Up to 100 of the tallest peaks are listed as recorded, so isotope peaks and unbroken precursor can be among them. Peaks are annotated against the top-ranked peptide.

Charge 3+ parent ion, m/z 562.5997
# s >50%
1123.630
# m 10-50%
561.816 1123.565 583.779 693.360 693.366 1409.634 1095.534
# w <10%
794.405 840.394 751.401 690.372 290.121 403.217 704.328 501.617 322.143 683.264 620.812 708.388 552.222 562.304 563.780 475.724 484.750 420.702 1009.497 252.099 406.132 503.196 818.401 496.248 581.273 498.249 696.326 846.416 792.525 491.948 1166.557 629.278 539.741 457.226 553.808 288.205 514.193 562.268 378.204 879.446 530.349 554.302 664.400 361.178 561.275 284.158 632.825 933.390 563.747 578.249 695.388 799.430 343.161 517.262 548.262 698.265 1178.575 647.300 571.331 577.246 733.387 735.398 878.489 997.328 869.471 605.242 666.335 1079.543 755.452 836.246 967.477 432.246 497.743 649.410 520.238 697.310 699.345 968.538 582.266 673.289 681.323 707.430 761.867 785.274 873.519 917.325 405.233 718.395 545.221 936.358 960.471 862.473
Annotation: a3+ = 378.204, b4+ = 520.238, y9-NH3++ = 539.741, y9++ = 548.262, y10++ = 583.779, y6+ = 693.360, y12-H2O++ = 696.326, y13++ = 761.867, y7+ = 879.446, y9+ = 1095.534, y10+ = 1166.557, y12+ = 1409.634
Putative peptide: YIENASEWSAMEKK (prob. 90%)
Mods: none
Elemental formula: C74H112N18O25S
Calculated monoisotopic mass: 1684.7767 Da
Precursor mass error: +0.4 ppm
Bonds covered: 6 of 13
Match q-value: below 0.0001
Residues whose order the peaks leave open: E3-N4, S6-E7, S9-K14

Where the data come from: Taxon: Chryseobacterium nematophagum. Sample details: material: culture supernatant (secreted proteins); genotype: wild type; time: overnight culture; extract: TCA precipitation. The peptides come from proteins digested with trypsin. Data acquired on timsTOF HT.